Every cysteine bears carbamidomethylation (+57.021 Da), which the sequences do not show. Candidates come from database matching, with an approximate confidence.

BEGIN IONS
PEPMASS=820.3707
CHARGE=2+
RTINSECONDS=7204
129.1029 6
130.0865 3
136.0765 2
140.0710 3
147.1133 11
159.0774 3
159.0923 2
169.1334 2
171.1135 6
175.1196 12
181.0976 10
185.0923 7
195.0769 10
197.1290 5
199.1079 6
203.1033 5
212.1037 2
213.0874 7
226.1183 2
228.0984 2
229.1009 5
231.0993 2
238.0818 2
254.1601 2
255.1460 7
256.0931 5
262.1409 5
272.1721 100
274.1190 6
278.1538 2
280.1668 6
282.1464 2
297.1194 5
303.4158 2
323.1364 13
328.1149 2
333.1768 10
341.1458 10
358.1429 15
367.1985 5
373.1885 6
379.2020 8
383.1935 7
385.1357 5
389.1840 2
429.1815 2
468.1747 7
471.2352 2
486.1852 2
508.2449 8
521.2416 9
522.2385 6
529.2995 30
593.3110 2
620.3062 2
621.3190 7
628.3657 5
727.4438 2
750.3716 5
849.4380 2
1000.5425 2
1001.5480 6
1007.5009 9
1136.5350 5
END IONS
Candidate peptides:
1. ETDGTEGTVEIETMK (prob. 0.99)
Monoisotopic mass: 1638.7294 Da
Intensity explained: 17%
Bonds covered: 8 of 14
Protein: PPM-type phosphatase domain-containing protein (PPM1E, A0ABI7ZJ99)
Location: 184-198
Order not fixed by the main ion series: E1-T2, D3-E6, G7-T8, E10-I11
Peaks accounted for: 129.1029 -> y1-H2O | 130.0865 -> y1-NH3 | 147.1133 -> y1 | 203.1033 -> a2 | 213.0874 -> b2-H2O | 231.0993 -> b2 | 278.1538 -> y2 | 328.1149 -> b3-H2O | 379.2020 -> y3 | 385.1357 -> b4-H2O | 486.1852 -> b5-H2O | 508.2449 -> y4 | 750.3716 -> y6 | 849.4380 -> y7 | 1007.5009 -> y9

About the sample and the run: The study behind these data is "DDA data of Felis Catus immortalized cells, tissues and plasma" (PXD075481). The sample material stems from Felis catus. Sample details: material: brain tissue; health: healthy. Proteins were cut into peptides with trypsin. Instrument and fragmentation method: Q Exactive HF, HCD.